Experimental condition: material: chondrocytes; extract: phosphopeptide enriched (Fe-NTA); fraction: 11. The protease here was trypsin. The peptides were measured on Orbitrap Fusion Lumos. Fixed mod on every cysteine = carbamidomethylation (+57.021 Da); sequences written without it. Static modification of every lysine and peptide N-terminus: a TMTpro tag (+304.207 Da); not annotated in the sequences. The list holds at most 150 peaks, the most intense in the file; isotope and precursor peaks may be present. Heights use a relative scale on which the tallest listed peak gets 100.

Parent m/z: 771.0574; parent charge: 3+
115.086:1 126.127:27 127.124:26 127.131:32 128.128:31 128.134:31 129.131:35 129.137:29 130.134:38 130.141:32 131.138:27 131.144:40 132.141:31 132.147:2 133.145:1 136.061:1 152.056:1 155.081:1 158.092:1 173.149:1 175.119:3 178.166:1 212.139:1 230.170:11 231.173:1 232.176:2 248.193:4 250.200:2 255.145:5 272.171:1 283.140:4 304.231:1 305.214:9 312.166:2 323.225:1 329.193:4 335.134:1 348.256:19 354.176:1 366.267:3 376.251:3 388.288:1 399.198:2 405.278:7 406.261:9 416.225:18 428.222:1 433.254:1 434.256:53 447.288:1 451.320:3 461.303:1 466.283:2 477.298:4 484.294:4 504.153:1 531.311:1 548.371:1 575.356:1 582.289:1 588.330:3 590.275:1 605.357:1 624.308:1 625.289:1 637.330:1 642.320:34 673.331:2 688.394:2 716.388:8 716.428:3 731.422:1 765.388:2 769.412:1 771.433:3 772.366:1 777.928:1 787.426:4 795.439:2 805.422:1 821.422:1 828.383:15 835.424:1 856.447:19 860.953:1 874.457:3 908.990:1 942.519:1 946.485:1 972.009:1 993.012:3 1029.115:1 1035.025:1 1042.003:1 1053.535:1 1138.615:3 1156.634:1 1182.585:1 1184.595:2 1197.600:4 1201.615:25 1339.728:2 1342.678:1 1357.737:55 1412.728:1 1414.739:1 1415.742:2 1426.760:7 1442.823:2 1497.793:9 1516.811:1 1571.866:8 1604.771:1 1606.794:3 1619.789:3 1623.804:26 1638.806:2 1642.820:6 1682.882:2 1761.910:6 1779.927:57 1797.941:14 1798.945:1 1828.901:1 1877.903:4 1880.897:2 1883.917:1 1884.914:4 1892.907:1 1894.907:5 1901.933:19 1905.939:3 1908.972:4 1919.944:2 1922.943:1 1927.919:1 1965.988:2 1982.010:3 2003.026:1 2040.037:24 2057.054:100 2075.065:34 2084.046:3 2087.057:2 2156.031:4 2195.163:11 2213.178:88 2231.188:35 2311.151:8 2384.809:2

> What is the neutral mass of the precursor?
Evaluating 3 × (m/z − 1.00728) gives 2310.150 Da.

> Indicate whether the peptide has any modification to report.
Yes, modified as follows: phosphorylation on S6.

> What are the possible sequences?
EPGQAS[+79.9663]PKGEPESGPR
Match confidence: 0.99

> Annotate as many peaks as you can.
175.119 [y1+]; 272.171 [y2+]; 329.193 [y3+]; 416.225 [y4+]; 642.320 [y6+]; 828.383 [y8+]; 1357.737 [y10+]; 1877.903 [y15+]; 434.256 [b1+]; 531.311 [b2+]; 588.330 [b3+]; 716.388 [b4+]; 787.426 [b5+]; 835.424 [b10++]; 158.092 [y1-NH3+]; 255.145 [y2-NH3+]; 312.166 [y3-NH3+]; 399.198 [y4-NH3+]; 624.308 [y6-H2O+]; 625.289 [y6-NH3+]; 1339.728 [y10-H2O+]; 1426.760 [y11-H3PO4+]; 1497.793 [y12-H3PO4+]; 1682.882 [y14-H3PO4+]; 1779.927 [y15-H3PO4+]; 769.412 [b5-H2O+]; 856.447 [b6-H3PO4+]; 1442.823 [b9-H3PO4+]; 1571.866 [b10-H3PO4+]; 406.261 [a1+]; 688.394 [a4+]; 765.388 [parent-NH3+++]; 2311.151 [parent+]; 283.140 [int. PGQ]; 354.176 [int. PGQA]; 716.428 [int. PKGE]; 942.519 [int. PKGEPE]; 305.214 [whole tag]; 126.127 [reporter]; 127.124 [reporter]; 127.131 [reporter]; 128.128 [reporter]; 128.134 [reporter]; 129.131 [reporter]; 129.137 [reporter]; 130.134 [reporter]; 130.141 [reporter]; 131.138 [reporter]; 131.144 [reporter]; 132.141 [reporter]; 132.147 [reporter]; 133.145 [reporter]

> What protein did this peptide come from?
Probable tRNA (uracil-O(2)-)-methyltransferase (Trmt44, Q9D2Q2), residues 71 to 86.